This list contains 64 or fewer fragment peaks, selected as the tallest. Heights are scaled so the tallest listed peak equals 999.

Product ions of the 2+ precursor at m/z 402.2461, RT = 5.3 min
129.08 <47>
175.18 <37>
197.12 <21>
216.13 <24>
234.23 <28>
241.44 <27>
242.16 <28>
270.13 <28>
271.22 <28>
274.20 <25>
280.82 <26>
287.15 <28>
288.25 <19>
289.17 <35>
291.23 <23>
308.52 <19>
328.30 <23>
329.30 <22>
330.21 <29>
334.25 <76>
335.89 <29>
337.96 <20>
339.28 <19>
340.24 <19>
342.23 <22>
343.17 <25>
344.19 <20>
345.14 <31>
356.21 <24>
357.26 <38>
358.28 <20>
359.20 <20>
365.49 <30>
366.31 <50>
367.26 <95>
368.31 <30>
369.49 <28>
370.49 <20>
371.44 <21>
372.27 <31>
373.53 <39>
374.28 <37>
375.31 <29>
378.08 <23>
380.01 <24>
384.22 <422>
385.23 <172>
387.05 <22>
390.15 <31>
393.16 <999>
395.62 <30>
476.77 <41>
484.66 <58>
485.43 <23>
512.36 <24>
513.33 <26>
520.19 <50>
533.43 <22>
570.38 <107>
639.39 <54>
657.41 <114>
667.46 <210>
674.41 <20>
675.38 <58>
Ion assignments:
570.38  y5
667.46  y6 +P
234.23  b2 +K(+8)P
216.13  b2-H2O
330.21  b3-H2O
393.16  parent-H2O²⁺
Proposed sequence: K(+8)PNSALR(+10)
Chance of being right: 0.75
Other possibilities: none in contention
Observed mass: 802.478 Da

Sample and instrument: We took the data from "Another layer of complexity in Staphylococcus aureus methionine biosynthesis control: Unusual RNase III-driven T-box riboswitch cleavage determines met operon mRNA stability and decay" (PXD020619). The sample originates from Staphylococcus aureus subsp. aureus str. Newman. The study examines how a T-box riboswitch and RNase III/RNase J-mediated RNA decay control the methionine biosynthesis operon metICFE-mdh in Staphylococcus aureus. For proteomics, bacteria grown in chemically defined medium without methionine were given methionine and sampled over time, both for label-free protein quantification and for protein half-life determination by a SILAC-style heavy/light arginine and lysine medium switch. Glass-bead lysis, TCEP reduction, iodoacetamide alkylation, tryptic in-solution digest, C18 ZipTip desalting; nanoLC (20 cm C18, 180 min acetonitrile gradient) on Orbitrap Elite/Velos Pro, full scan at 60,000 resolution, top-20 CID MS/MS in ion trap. Peptides were generated by digestion with trypsin. Acquired with CID fragmentation. Fragments were measured at unit resolution, so match them within 0.5 m/z.